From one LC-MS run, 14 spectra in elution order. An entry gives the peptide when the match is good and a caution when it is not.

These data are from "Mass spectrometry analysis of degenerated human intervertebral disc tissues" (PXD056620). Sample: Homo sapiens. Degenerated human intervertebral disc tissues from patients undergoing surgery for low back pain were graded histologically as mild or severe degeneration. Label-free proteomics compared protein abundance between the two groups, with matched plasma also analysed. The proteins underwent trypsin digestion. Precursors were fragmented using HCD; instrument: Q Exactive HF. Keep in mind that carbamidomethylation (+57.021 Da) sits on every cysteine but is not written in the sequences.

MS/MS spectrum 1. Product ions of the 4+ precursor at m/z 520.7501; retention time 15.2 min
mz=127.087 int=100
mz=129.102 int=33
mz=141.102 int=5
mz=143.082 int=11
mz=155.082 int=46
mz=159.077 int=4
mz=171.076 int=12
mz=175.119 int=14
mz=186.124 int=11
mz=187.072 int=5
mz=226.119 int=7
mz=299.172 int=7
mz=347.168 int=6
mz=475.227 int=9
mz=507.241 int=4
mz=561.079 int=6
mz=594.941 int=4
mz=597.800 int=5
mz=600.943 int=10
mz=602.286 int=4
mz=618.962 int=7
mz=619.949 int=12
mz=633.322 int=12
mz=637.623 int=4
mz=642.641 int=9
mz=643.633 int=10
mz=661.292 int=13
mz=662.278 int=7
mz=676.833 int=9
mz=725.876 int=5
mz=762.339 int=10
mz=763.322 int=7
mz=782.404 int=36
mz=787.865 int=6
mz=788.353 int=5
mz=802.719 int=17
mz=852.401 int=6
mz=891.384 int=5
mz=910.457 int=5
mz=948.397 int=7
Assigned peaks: y1 +R = 175.12, y3 +GD = 347.17, y4 +Q = 475.23, y6 +GE = 661.29, y7 +T = 762.34, y8 +E = 891.38, y9 +G = 948.40, y18^3+ = 618.96, y19^3+ +A = 642.64, b2 +GP = 155.08, b3 +A = 226.12, a2 = 127.09, int. TG = 159.08, int. GE = 187.07
Proposed peptide: GPAGPQGPRGDK(+14.02)GETGEQGDR, very low, 30%

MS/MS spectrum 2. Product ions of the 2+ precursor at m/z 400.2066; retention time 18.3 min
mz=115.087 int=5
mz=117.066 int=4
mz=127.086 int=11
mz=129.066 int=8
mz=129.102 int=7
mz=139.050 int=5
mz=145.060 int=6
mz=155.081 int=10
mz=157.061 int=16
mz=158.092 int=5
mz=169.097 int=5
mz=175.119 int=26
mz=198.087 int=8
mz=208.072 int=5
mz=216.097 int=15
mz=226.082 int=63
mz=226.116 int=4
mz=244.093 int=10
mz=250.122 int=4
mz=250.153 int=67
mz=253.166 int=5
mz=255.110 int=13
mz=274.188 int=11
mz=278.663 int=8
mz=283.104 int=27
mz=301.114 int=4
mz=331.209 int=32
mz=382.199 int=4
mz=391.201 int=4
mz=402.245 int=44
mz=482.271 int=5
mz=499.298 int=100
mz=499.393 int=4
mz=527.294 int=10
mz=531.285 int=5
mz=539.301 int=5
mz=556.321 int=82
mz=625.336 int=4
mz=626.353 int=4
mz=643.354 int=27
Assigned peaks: y1 +R = 175.12, y2 +V = 274.19, y3 +G = 331.21, y4 +A = 402.25, y5 +P = 499.30, y5^2+ = 250.15, y6 +G = 556.32, y6^2+ = 278.66, y7 +S = 643.35, b2 +(+27.99)-GA = 157.06, b3 +S = 244.09, b4 +G = 301.11, y1-17 = 158.09, y5-17 = 482.27, y7-18 = 625.34, b2-18 = 139.05, b3-18 = 226.08, b4-18 = 283.10, a2 = 129.07, a3 = 216.10, precursor-18^2+ = 391.20, int. SG-28 = 117.07, int. GP-28 = 127.09, int. SG = 145.06, int. GP = 155.08, int. PA = 169.10
Proposed peptide: (+27.99)-GASGPAGVR, fairly high, 90%

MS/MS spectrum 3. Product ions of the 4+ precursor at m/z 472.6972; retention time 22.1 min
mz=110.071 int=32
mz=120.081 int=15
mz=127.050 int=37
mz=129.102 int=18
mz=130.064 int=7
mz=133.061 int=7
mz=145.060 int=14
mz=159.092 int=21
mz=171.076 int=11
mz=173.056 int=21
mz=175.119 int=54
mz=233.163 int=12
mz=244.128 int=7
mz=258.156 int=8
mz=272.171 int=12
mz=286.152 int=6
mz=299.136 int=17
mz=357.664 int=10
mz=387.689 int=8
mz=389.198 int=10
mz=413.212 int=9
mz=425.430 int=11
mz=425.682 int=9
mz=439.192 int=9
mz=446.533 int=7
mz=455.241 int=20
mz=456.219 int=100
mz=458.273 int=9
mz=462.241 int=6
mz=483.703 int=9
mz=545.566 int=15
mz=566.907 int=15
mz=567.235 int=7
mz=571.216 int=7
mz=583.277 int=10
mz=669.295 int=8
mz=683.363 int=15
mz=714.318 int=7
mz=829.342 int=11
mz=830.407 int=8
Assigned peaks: no ion series assigned
Proposed peptide: unassigned

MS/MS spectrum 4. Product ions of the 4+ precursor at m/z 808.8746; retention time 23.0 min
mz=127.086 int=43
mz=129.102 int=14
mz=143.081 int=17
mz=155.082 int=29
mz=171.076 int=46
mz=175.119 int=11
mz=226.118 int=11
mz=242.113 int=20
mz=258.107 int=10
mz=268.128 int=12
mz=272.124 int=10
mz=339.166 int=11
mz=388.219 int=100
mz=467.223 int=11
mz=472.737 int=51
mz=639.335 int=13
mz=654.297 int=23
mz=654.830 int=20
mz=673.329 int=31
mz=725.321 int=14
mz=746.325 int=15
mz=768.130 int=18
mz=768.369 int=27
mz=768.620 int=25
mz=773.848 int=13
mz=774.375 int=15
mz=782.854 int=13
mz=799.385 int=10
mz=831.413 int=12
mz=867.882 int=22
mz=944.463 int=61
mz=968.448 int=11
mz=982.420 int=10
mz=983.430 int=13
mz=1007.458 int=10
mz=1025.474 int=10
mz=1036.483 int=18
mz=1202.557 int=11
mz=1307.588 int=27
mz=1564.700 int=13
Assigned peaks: y4 = 388.22, y9 = 831.41, y10 +P(+15.99) = 944.46, y10^2+ = 472.74, y13 +SGN = 1202.56, b2 +GP = 155.08, b11 = 1036.48, b14 +P(+15.99)GT = 1307.59, b14^2+ = 654.30, b17 +P(+15.99)GS = 1564.70, b17^2+ = 782.85, b19^2+ +P(+15.99)G = 867.88, y1-18 = 129.10, b17-18^2+ = 773.85, b23-17^2+ = 1007.46, a2 = 127.09, int. P(+15.99)G-28 = 143.08, int. P(+15.99)G = 171.08, int. GPA = 226.12, int. P(+15.99)GA = 242.11, int. EGA = 258.11, int. P(+15.99)GP = 268.13, int. P(+15.99)GT = 272.12, int. P(+15.99)GPA = 339.17, int. P(+15.99)GPAGA = 467.22
Proposed peptide: GPEGAQGPRGEP(+15.99)GTP(+15.99)GSP(+15.99)GPAGASGNP(+15.99)GTDGIP(+15.99)GAK, low, 40%

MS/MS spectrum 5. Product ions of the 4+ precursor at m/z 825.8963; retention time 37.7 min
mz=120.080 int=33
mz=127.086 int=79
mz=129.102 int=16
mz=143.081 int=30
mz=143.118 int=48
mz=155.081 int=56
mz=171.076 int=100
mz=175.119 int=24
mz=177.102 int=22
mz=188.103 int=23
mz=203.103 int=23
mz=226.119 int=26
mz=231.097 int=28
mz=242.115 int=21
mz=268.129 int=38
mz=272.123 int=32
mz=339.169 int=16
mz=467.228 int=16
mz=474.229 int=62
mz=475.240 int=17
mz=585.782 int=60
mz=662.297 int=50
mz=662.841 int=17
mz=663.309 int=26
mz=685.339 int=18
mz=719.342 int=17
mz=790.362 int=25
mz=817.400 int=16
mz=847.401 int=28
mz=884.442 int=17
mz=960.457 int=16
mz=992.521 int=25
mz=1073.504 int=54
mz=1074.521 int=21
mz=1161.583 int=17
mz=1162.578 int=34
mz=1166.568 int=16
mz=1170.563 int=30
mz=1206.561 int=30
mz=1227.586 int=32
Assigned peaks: no ion series assigned
Proposed peptide: no peptide assigned

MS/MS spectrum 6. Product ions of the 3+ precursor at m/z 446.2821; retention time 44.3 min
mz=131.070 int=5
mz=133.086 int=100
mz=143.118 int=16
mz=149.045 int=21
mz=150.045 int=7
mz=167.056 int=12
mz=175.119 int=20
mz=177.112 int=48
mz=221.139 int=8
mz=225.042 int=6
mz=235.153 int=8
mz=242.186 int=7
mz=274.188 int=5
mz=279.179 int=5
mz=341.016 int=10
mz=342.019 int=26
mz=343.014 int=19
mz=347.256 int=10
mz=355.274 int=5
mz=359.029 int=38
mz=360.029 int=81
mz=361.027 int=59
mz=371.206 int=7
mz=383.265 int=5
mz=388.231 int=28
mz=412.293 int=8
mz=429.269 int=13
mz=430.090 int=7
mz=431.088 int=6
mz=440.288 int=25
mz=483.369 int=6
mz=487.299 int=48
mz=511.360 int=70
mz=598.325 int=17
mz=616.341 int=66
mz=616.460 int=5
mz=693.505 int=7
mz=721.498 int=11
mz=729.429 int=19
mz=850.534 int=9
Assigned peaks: y1 +R = 175.12, y2 +V = 274.19, y3 +N = 388.23, y4 +V = 487.30, y5 +E = 616.34, y6 +L = 729.43, b2 +VK(+14.02) = 242.19, b3 +I = 355.27, b5 +VG = 511.36, b7 +PL = 721.50, b8 +E = 850.53, y3-17 = 371.21, y5-18 = 598.33, a5 = 483.37, a7 = 693.51, int. K(+14.02)IVG = 412.29
Proposed peptide: VK(+14.02)IVGPLEVNVR, fairly high, 85%

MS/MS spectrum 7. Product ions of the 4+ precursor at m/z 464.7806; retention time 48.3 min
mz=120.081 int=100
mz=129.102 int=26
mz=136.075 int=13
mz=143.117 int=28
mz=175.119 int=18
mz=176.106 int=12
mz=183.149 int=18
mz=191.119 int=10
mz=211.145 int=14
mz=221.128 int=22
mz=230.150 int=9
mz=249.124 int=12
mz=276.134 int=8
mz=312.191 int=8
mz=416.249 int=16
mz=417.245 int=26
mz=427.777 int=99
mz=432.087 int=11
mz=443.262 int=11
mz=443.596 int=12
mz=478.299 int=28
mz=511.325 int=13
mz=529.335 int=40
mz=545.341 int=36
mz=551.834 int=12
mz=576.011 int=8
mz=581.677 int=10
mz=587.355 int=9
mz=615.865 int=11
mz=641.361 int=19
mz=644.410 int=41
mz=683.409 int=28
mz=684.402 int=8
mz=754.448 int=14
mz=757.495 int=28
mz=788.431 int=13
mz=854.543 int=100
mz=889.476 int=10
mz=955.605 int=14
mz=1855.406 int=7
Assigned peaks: y1 +R = 175.12, y3 +LE = 417.25, y4 +K = 545.34, y5 +V = 644.41, y6 +L = 757.50, y7 +P = 854.54, y7^2+ = 427.78, y8^2+ +T = 478.30, y9^2+ +F = 551.83, y10^2+ +A = 587.36, y11^2+ +G = 615.87, y12^3+ +P = 443.26, y16^3+ = 581.68, b5 = 529.34, b7 +PG = 683.41, b8 +A = 754.45, b5-18 = 511.33, int. PL-28 = 183.15, int. PL = 211.15, int. FT-28 = 221.13, int. SK(+14.02) = 230.15, int. FT = 249.12, int. GAF = 276.13, int. TPL = 312.19, int. SK(+14.02)VS = 416.25, F immonium = 120.08, y12^3+ isotope = 443.60
Proposed peptide: ISK(+14.02)VSPGAFTPLVKLER, medium, 80%

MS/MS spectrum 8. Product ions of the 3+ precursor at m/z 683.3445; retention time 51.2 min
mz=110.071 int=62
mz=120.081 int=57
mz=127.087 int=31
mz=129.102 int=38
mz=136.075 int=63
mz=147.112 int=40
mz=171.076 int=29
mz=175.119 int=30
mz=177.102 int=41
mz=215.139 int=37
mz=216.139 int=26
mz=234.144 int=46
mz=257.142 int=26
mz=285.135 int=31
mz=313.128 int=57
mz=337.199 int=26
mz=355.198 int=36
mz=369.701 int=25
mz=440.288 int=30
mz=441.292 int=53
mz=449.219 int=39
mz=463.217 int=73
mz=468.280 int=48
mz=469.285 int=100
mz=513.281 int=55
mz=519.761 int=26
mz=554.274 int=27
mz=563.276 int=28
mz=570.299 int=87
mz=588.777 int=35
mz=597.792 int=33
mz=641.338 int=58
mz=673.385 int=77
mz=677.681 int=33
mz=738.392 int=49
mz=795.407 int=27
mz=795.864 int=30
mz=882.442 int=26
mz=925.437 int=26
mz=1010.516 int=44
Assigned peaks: y1 +K = 147.11, y2 +S = 234.14, y7 = 673.39, y7^2+ = 337.20, y10 +SSY = 1010.52, b2 +(+27.99)-FH = 313.13, b7 = 925.44, b7^2+ = 463.22, b8^2+ +L = 519.76, b9^2+ +S = 563.28, y1-18 = 129.10, b9-18^2+ = 554.27, b10-18^2+ = 597.79, a2 = 285.14, precursor-17^3+ = 677.68, H immonium = 110.07, F immonium = 120.08, Y immonium = 136.08
Proposed peptide: (+27.99)-FHVDRNQLSSYPSAALSK, very low, 30%

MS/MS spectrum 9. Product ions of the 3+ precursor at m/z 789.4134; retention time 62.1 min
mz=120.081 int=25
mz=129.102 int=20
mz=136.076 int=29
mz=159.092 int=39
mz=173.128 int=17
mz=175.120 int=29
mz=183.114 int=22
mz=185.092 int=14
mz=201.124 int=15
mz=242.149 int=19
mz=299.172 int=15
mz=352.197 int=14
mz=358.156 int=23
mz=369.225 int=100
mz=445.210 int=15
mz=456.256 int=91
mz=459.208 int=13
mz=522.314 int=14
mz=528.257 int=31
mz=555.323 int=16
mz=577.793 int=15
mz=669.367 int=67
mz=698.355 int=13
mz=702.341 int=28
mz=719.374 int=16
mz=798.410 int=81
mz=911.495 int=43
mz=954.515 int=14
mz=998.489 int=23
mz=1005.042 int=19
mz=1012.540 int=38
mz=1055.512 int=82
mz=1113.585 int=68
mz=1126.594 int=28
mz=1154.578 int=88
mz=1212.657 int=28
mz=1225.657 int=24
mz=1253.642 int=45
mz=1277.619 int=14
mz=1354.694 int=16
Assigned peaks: y1 +R = 175.12, y3 +PP = 369.23, y4 +S = 456.26, y5 +V = 555.32, y6 +N = 669.37, y7 +E = 798.41, y8 +L = 911.50, y9 +T = 1012.54, y10 +T = 1113.59, y11 +V = 1212.66, y18^2+ = 954.52, y19^2+ +T = 1005.04, b4 = 459.21, b6 +SR = 702.34, b9 +PAQ = 998.49, b10 +G = 1055.51, b10^2+ = 528.26, b11 +V = 1154.58, b11^2+ = 577.79, b12 +V = 1253.64, b13 +T = 1354.69, y3-17 = 352.20, b14-18^2+ = 719.37, a12 = 1225.66, int. VT-28 = 173.13, int. VT-18 = 183.11, int. SP = 185.09, int. VT = 201.12
Proposed peptide: (+27.99)-DTLTSRPAQGVVTTLENVSPPR, medium, 65%; or DT(+27.99)LTSRPAQGVVTTLENVSPPR, very low, 5%
Too few site-determining ions to place the modification firmly.

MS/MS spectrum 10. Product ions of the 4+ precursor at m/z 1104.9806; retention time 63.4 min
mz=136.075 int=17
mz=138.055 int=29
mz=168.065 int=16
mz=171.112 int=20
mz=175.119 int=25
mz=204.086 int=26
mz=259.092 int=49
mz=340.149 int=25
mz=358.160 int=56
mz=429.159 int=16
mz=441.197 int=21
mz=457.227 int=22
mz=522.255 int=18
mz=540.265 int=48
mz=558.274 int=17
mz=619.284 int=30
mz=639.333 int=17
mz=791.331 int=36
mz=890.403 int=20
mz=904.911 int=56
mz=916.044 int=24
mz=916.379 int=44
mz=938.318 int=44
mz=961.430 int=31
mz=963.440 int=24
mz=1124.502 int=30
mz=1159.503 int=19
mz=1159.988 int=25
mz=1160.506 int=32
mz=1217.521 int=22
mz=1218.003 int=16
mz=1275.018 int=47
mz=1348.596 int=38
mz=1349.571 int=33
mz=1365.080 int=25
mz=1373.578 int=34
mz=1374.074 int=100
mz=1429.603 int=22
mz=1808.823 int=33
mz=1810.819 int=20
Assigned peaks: y1 +R = 175.12, y4 +EWE = 619.28, y6 +GD = 791.33, y7 +V = 890.40, y8 +A = 961.43, y9 +Y = 1124.50, y11 +SH = 1348.60, y15 = 1808.82, y15^2+ = 904.91, y19^2+ = 1159.50, y23^2+ = 1373.58, y23^3+ = 916.04, b2 +EE = 259.09, b3 +V = 358.16, b4 +V = 457.23, b5 +T = 558.27, y23-17^2+ = 1365.08, b3-18 = 340.15, b5-18 = 540.27, b6-18 = 639.33, int. GL = 171.11, int. PTDD = 429.16, Y immonium = 136.08, y23^3+ isotope = 916.38, y23^2+ isotope = 1374.07
Proposed peptide: EEVVTVGN(+0.98)SVN(+0.98)EGLNQPTDDSCFDPYTVSHYAVGDEWER, very low, 20%; or EEVVTVGNSVN(+0.98)EGLN(+0.98)QPTDDSCFDPYTVSHYAVGDEWER, very low, 15%; or EEVVTVGN(+0.98)SVNEGLN(+0.98)QPTDDSCFDPYTVSHYAVGDEWER, very low, 15%; or EEVVTVGNSVN(+0.98)EGLNQ(+0.98)PTDDSCFDPYTVSHYAVGDEWER, very low, 5%
Too few site-determining ions to place the modification firmly.

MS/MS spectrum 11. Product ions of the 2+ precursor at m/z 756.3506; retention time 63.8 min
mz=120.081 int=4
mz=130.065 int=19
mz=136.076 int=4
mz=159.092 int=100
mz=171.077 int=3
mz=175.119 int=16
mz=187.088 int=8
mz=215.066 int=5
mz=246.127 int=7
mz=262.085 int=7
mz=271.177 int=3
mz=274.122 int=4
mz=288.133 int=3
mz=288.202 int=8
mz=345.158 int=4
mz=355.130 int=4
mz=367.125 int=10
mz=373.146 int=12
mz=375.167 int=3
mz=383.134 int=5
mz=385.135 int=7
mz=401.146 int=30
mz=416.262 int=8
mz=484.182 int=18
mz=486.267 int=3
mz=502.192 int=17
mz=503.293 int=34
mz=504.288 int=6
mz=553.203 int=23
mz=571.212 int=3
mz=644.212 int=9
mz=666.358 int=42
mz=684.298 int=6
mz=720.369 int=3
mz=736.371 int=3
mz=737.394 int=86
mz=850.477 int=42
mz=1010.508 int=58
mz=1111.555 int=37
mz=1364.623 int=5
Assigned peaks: y1 +R = 175.12, y2 +L = 288.20, y3 +Q = 416.26, y4 +S = 503.29, y5 +Y = 666.36, y6 +A = 737.39, y7 +I = 850.48, y8 +C = 1010.51, y9 +T = 1111.56, b2 +(+27.99)-GE = 215.07, b3 +W = 401.15, b4 +T = 502.19, y2-17 = 271.18, y4-17 = 486.27, y6-17 = 720.37, b3-18 = 383.13, b4-18 = 484.18, b5-18 = 644.21, a3 = 373.15, int. CI-28 = 246.13, int. TC = 262.09, int. CI = 274.12, int. WT = 288.13, int. CIA = 345.16, int. TCI = 375.17, Y immonium = 136.08, W immonium = 159.09
Proposed peptide: (+27.99)-GEWTCIAYSQLR, fairly high, 85%

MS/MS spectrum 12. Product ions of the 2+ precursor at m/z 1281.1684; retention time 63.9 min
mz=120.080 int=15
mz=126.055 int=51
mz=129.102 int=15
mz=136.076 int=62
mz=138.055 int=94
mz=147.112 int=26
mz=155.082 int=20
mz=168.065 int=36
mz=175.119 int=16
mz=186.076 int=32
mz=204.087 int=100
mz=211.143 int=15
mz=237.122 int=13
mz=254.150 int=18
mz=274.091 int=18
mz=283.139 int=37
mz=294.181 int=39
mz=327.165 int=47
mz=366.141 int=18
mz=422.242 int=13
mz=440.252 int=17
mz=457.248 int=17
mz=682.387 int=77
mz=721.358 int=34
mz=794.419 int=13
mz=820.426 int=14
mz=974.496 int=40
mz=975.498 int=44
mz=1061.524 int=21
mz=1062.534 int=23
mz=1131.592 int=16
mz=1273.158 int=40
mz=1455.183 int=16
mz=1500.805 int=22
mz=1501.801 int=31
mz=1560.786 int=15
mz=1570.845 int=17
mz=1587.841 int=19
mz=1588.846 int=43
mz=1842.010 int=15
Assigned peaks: y1 +K = 147.11, y2 +F = 294.18, y3 +Y = 457.25, y5 +TY = 721.36, y6 +V = 820.43, y8 +PG = 974.50, y9 +S = 1061.52, y14 = 1560.79, b2 +LP = 211.14, b6 = 682.39, b14 = 1500.81, b15 +S = 1587.84, b15^2+ = 794.42, y1-18 = 129.10, int. PGV = 254.15, F immonium = 120.08, Y immonium = 136.08, y8 isotope = 975.50, y9 isotope = 1062.53, b14 isotope = 1501.80
Proposed peptide: LPISRN(+0.98)TFAEVTGLSPGVTYYFK, fairly high, 90%

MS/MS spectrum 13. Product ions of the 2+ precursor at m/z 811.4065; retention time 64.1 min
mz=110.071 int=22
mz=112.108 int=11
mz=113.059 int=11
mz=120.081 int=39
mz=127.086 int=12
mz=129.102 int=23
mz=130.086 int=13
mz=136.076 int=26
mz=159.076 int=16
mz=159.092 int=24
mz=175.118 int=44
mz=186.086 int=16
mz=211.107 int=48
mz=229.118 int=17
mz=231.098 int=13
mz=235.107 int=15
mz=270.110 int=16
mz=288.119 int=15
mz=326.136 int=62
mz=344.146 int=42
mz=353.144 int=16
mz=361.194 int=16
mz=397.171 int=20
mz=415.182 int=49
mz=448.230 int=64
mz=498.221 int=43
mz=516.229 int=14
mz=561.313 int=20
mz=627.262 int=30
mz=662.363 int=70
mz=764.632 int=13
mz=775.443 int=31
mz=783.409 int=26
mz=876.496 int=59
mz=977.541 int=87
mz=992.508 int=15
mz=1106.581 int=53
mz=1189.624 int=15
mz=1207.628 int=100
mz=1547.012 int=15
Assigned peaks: y1 +R = 175.12, y2 +W = 361.19, y3 +S = 448.23, y4 +I = 561.31, y5 +T = 662.36, y6 +I = 775.44, y7 +T = 876.50, y8 +T = 977.54, y9 +E = 1106.58, y10 +T = 1207.63, b2 +(+27.99)-VT = 229.12, b3 +D = 344.15, b4 +A = 415.18, b5 +T = 516.23, y10-18 = 1189.62, b2-18 = 211.11, b3-18 = 326.14, b4-18 = 397.17, b5-18 = 498.22, b6-18 = 627.26, int. TE = 231.10, int. TDA-18 = 270.11, int. TDA = 288.12, W immonium = 159.09
Proposed peptide: (+27.99)-VTDATETTITISWR, fairly high, 90%

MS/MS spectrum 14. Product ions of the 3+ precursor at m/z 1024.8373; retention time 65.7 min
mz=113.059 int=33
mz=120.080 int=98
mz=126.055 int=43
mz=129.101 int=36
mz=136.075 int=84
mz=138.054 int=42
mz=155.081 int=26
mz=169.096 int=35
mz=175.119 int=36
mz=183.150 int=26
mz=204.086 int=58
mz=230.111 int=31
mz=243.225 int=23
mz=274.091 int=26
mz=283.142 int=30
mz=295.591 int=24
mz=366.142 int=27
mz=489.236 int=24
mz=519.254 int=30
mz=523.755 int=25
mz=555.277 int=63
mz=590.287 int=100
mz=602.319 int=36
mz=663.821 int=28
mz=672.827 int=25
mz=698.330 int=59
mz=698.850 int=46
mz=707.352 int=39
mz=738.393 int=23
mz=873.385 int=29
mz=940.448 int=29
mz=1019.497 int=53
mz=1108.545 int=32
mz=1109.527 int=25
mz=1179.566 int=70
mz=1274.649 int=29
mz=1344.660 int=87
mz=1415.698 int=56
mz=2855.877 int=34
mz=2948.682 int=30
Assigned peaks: y9 = 1019.50, y12 +PLD = 1344.66, y12^2+ = 672.83, y13 +A = 1415.70, b9 = 940.45, b10^2+ +P = 519.25, b11 +A = 1108.55, b12 +A = 1179.57, b12^2+ = 590.29, b13^2+ +F = 663.82, b14^2+ +S = 707.35, b14-18^2+ = 698.33, int. PA = 169.10, F immonium = 120.08, Y immonium = 136.08
Proposed peptide: HPPPVPAEDPAAFSMLAPLDPLGHNYGVY, fairly high, 90%